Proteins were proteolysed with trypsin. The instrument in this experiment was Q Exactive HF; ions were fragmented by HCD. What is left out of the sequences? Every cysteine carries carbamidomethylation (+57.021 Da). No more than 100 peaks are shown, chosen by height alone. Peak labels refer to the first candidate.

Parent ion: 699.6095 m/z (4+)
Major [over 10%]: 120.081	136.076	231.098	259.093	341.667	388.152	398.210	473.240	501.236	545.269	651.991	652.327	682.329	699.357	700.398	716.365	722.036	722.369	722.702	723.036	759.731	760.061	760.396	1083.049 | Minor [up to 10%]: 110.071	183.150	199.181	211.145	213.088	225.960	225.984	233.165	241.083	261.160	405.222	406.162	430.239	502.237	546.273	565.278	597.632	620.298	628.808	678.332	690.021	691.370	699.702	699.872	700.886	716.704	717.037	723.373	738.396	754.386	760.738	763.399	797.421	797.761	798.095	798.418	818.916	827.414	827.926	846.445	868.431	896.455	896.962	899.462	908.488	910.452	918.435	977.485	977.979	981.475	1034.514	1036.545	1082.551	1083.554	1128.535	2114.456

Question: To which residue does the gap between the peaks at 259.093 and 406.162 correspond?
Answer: That is a gap of 147.069, so it matches phenylalanine (F) (residue mass 147.068).

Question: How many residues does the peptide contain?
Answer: Its length is 24 residues.

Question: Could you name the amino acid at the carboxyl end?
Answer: R = arginine.

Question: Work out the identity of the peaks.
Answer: [(110.071, "imm H"), (120.081, "imm F"), (136.076, "imm Y"), (183.150, "internal LP-28"), (211.145, "internal LP"), (231.098, "a2"), (233.165, "internal FL-28"), (241.083, "b2-18"), (259.093, "b2"), (261.160, "internal FL"), (341.667, "y6(2+)"), (388.152, "b3-18"), (398.210, "y7(2+)"), (406.162, "b3"), (430.239, "y4"), (501.236, "b4-18"), (502.237, "b4-18+i"), (545.269, "y5"), (546.273, "y5+i"), (597.632, "y16(3+)"), (620.298, "y11-17(2+)"), (628.808, "y11(2+)"), (651.991, "y17(3+)"), (652.327, "y17(3+)+i"), (678.332, "y12(2+)"), (682.329, "y6"), (722.036, "y19(3+)"), (722.369, "y19(3+)+i"), (722.702, "y19(3+)+2i"), (723.036, "y19(3+)+3i"), (738.396, "internal PIYHQV"), (754.386, "y14-18(2+)"), (759.731, "y20(3+)"), (760.061, "y20(3+)+i"), (760.396, "y20(3+)+2i"), (763.399, "y14(2+)"), (797.421, "y21(3+)"), (797.761, "y21(3+)+i"), (798.095, "y21(3+)+2i"), (818.916, "y15-17(2+)"), (827.414, "y15(2+)"), (846.445, "y22(3+)"), (899.462, "b15-17(2+)"), (910.452, "y8"), (977.485, "y17(2+)"), (977.979, "y17(2+)+i"), (981.475, "y9"), (1082.551, "y19(2+)"), (1083.049, "y19(2+)+i"), (1083.554, "y19(2+)+2i"), (1128.535, "y10")]

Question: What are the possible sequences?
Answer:
1. EEFLLPIYHQVAVQFADLHDTPGR - 0.99

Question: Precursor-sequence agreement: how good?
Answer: From the calculated m/z, 699.6092, an error of +0.4 ppm follows.

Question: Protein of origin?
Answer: acetyl-CoA carboxylase (F2P81_008647, A0A6A4SW95), residues 2176 to 2199; it is shared, with other genes numbering 1.

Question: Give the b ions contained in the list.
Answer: b2 and b3.

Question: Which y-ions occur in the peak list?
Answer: y4, y5, y6, y7, y8, y9, y10, y11, y12, y14, y15, y16, y17, y19, y20, y21 and y22.